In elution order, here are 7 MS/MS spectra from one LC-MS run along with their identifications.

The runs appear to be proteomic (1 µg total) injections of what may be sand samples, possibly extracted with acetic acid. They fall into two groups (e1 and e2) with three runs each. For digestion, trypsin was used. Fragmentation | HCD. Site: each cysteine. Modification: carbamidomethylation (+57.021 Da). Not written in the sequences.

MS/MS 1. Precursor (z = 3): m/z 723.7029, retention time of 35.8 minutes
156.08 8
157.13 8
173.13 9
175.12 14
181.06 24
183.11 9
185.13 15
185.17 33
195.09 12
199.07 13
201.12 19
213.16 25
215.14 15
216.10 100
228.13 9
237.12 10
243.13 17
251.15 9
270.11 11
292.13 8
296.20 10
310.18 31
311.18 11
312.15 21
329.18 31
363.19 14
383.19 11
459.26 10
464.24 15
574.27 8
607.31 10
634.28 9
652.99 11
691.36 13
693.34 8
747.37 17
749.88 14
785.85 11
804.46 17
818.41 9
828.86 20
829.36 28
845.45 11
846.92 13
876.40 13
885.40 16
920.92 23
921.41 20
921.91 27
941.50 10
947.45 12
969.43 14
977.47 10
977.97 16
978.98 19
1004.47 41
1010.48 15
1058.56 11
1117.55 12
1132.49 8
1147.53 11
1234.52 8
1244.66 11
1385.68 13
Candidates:
#1 IVTYGHLGDGNTHLNITSEK (prob. 99%)
Backbone bonds with an ion: 11 of 19
Residues the ladder does not order: I1-V2, T3-Y4, G8-D9, G10-T12, N15-I16, S18-K20
Annotated peaks:
363.19 → y3
464.24 → y4
691.36 → y6
804.46 → y7
941.50 → y8
607.31 → y11²⁺
1385.68 → y13
693.34 → y13²⁺
749.88 → y14²⁺
818.41 → y15²⁺
846.92 → y16²⁺
978.98 → y18²⁺
213.16 → b2
296.20 → b3-H2O
459.26 → b4-H2O
185.17 → a2
329.18 → int. NIT

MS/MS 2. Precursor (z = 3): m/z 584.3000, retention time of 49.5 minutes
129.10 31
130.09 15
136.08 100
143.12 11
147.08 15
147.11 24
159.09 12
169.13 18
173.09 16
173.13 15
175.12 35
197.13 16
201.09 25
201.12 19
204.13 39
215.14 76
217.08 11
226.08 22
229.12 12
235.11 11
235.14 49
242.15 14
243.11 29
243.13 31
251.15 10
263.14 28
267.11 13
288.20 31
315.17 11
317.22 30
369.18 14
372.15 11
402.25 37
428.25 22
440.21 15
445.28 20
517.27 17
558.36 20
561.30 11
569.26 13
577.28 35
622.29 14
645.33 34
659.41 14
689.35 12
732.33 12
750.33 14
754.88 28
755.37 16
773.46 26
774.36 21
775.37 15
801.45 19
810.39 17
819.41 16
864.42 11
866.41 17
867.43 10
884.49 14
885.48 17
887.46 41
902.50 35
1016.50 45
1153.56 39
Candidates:
#1 LENQLHELEQDLNR (prob. 98%)
Backbone bonds with an ion: 9 of 13
Residues the ladder does not order: N3-L5, L8-E9, L12-N13
Annotated peaks:
175.12 → y1
402.25 → y3
517.27 → y4
645.33 → y5
887.46 → y7
1016.50 → y8
1153.56 → y9
577.28 → y9²⁺
754.88 → y12²⁺
819.41 → y13²⁺
243.13 → b2
864.42 → b7
689.35 → y11-NH3²⁺
810.39 → y13-H2O²⁺
215.14 → a2
372.15 → int. ENQ
Apparently also in the isolation window: VYAEADTVENTLQLGK/3 at m/z 584.30, with y1 147.11, y2 204.13, b2 263.14, y3 317.22, y4 445.28, y5 558.36, y6 659.41, b7 750.33, y7 773.46, y8 902.50

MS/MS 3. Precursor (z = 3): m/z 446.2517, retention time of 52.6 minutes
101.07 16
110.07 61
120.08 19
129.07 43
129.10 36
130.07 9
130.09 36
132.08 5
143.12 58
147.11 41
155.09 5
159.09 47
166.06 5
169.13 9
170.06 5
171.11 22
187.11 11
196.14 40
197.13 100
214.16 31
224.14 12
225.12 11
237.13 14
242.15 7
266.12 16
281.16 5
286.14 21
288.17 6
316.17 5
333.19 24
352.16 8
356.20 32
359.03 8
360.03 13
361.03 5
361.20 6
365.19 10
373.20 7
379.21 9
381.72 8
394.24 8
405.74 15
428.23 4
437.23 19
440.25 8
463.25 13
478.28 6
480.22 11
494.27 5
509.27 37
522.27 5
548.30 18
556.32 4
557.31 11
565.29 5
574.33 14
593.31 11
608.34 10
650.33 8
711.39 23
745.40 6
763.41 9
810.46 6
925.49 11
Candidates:
#1 QIGLDVHQLWK (prob. 99%)
Backbone bonds with an ion: 7 of 10
Residues the ladder does not order: Q1-I2, G3-L4, Q8-L9
Annotated peaks:
147.11 → y1
333.19 → y2
574.33 → y4
711.39 → y5
356.20 → y5²⁺
810.46 → y6
405.74 → y6²⁺
925.49 → y7
463.25 → y7²⁺
548.30 → y9²⁺
242.15 → b2
763.41 → b7
129.10 → y1-H2O
130.09 → y1-NH3
316.17 → y2-NH3
556.32 → y4-H2O
557.31 → y4-NH3
224.14 → b2-H2O
225.12 → b2-NH3
281.16 → b3-H2O
394.24 → b4-H2O
509.27 → b5-H2O
608.34 → b6-H2O
745.40 → b7-H2O
373.20 → b7-H2O²⁺
437.23 → b8-H2O²⁺
101.07 → a1
214.16 → a2
440.25 → parent-H2O³⁺
143.12 → int. IG-CO
171.11 → int. IG
237.13 → int. VH
266.12 → int. HQ
286.14 → int. GLD
352.16 → int. DVH
365.19 → int. VHQ
379.21 → int. HQL
428.23 → int. QLW
478.28 → int. VHQL
480.22 → int. DVHQ
565.29 → int. HQLW
110.07 → imm. H
159.09 → imm. W

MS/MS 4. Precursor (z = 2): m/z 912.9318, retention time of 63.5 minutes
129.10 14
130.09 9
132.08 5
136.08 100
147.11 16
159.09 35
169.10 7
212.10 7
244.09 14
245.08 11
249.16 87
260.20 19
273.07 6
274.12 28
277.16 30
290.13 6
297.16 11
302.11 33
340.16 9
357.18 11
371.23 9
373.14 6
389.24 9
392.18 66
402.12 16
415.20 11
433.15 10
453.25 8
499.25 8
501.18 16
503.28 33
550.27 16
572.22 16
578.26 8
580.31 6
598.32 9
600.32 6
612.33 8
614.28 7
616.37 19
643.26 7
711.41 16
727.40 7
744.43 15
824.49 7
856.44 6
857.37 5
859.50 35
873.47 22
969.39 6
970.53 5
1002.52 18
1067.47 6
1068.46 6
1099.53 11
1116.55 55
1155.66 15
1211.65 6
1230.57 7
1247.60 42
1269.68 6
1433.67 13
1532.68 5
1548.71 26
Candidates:
#1 YLDWMNEEQLNELK (prob. 99%)
Backbone bonds with an ion: 12 of 13
Residues the ladder does not order: Y1-L2
Annotated peaks:
147.11 → y1
260.20 → y2
389.24 → y3
503.28 → y4
616.37 → y5
744.43 → y6
873.47 → y7
1002.52 → y8
1116.55 → y9
1247.60 → y10
1433.67 → y11
1548.71 → y12
277.16 → b2
392.18 → b3
578.26 → b4
129.10 → y1-H2O
130.09 → y1-NH3
371.23 → y3-H2O
727.40 → y6-NH3
856.44 → y7-NH3
1099.53 → y9-NH3
550.27 → y9-NH3²⁺
1230.57 → y10-NH3
249.16 → a2
244.09 → int. NE
274.12 → int. DW-CO
302.11 → int. DW
357.18 → int. LNE
373.14 → int. NEE
415.20 → int. LDW
433.15 → int. DWM
136.08 → imm. Y
159.09 → imm. W
Apparently also in the isolation window: VPAATSAIITNDGVGVNPAQPAGNIFLK/3 at m/z 912.50, with b7 598.32, b8 711.41, b9 824.49, y8 859.50, y11 1155.66

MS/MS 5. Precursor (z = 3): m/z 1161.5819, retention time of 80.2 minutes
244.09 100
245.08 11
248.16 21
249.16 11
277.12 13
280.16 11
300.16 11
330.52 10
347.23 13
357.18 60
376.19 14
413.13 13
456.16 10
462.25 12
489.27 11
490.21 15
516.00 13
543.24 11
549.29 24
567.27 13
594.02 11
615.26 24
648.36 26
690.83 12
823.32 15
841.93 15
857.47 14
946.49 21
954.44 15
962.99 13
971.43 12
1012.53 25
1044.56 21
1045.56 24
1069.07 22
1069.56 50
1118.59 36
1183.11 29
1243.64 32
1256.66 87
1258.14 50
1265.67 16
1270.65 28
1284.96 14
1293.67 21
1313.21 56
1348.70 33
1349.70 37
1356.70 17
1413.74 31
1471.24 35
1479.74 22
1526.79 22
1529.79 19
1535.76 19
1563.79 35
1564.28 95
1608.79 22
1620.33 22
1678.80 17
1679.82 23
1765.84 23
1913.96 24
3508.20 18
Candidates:
#1 NELGEDEAIFEVIVQDRPSAPEGPLEVSDVTK (prob. 99%)
Backbone bonds with an ion: 18 of 31
Residues the ladder does not order: N1-E2, G4-E5, D6-E7, Q15-A20, P21-E22, G23-E26, T31-K32
Annotated peaks:
248.16 → y2
347.23 → y3
462.25 → y4
549.29 → y5
648.36 → y6
1044.56 → y10
1270.65 → y12
962.99 → y18²⁺
1012.53 → y19²⁺
1069.07 → y20²⁺
1118.59 → y21²⁺
1183.11 → y22²⁺
1256.66 → y23²⁺
1313.21 → y24²⁺
1348.70 → y25²⁺
1563.79 → y29²⁺
1620.33 → y30²⁺
244.09 → b2
357.18 → b3
543.24 → b5
971.43 → b9
1526.79 → y28-NH3²⁺
245.08 → int. ED
277.12 → int. FE
300.16 → int. ELG
376.19 → int. FEV
489.27 → int. IFEV
1045.56 → y10 M+1
1564.28 → y29²⁺ M+1

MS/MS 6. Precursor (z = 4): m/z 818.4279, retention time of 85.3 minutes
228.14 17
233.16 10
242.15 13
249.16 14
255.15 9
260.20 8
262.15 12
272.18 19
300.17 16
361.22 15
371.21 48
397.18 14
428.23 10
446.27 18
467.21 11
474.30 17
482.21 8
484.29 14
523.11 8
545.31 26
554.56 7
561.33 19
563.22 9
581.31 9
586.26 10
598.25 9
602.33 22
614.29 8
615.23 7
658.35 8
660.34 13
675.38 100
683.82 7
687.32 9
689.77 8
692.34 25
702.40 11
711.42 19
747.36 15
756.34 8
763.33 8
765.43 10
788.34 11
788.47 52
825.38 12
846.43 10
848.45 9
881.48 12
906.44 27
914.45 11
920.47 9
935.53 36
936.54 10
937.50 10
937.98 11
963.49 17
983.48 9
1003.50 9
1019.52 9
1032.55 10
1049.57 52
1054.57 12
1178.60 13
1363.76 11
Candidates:
#1 AIWIQVTSPTNWPNNANSNINFINSIVSR (prob. 90%)
Backbone bonds with an ion: 11 of 28
Residues the ladder does not order: A1-W3, Q5-V6, T7-I20, S28-R29
Annotated peaks:
262.15 → y2
361.22 → y3
474.30 → y4
561.33 → y5
675.38 → y6
788.47 → y7
935.53 → y8
1049.57 → y9
371.21 → b3
484.29 → b4
711.42 → b6
658.35 → y6-NH3
1032.55 → y9-NH3
881.48 → b8-H2O
228.14 → int. QV
242.15 → int. IQ
272.18 → int. IW-CO
300.17 → int. IW
397.18 → int. PNNA
428.23 → int. WIQ

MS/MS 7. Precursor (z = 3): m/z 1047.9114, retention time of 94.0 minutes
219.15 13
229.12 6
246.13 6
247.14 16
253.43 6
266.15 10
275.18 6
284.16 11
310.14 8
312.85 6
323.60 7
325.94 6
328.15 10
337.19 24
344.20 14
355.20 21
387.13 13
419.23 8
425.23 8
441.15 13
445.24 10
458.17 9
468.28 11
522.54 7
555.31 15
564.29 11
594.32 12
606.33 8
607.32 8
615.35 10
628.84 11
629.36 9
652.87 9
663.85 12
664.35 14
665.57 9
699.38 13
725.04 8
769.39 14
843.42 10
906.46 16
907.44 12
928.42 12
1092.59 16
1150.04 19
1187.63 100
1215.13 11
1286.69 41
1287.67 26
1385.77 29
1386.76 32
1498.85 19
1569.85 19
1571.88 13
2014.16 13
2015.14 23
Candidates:
#1 VFPVSAISPTEPIYAAIVVPAIHYTMGGLK (prob. 90%)
Backbone bonds with an ion: 9 of 29
Residues the ladder does not order: V1-F2, V4-A16, P20-I22, T25-K30
Annotated peaks:
606.33 → y6
769.39 → y7
906.46 → y8
1187.63 → y11
594.32 → y11²⁺
1286.69 → y12
1385.77 → y13
1498.85 → y14
247.14 → b2
344.20 → b3
219.15 → a2
266.15 → int. PVS-H2O
284.16 → int. PVS
355.20 → int. PVSA
419.23 → int. IYAA
445.24 → int. PIYA
555.31 → int. PVSAIS
629.36 → int. PIYAAI